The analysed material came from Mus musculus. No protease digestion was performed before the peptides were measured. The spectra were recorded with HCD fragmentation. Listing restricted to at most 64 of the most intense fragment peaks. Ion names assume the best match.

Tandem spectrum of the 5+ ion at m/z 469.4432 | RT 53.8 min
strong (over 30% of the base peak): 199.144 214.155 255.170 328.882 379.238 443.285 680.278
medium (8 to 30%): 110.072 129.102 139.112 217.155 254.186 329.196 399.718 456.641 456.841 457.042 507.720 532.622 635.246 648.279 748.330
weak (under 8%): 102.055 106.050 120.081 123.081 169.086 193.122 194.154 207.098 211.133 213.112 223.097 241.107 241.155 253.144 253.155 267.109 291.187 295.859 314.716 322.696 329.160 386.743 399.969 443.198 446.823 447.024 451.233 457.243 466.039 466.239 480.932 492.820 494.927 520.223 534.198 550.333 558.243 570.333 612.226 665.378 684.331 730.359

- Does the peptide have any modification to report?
  Yes. Present: oxidation on M1.

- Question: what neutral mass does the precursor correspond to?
  2342.180 Da. Working: subtract the proton mass 1.00728 from the m/z, then multiply by 5.

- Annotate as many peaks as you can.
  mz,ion
314.716,y5(2+)
379.238,y6(2+)
443.285,y7(2+)
295.859,y7(3+)
492.820,y8(2+)
328.882,y8(3+)
550.333,y9(2+)
665.378,y11(2+)
532.622,y13(3+)
534.198,b4
635.246,b5
748.330,b6
443.198,b7(2+)
507.720,b8(2+)
558.243,b9(2+)
680.278,b11(2+)
684.331,b6-CH4SO
456.641,prec-CH4SO(5+)
466.039,prec-NH3(5+)
267.109,int. HE
102.055,imm. E
110.072,imm. H
456.841,prec-CH4SO(5+) iso1
457.042,prec-CH4SO(5+) iso2
457.243,prec-CH4SO(5+) iso3
466.239,prec-NH3(5+) iso1

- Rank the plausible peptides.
  M(+15.99)RDDTLHETEDVKEAIRRL 0.99

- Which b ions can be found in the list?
  b4, b5, b6, b7, b8, b9 and b11.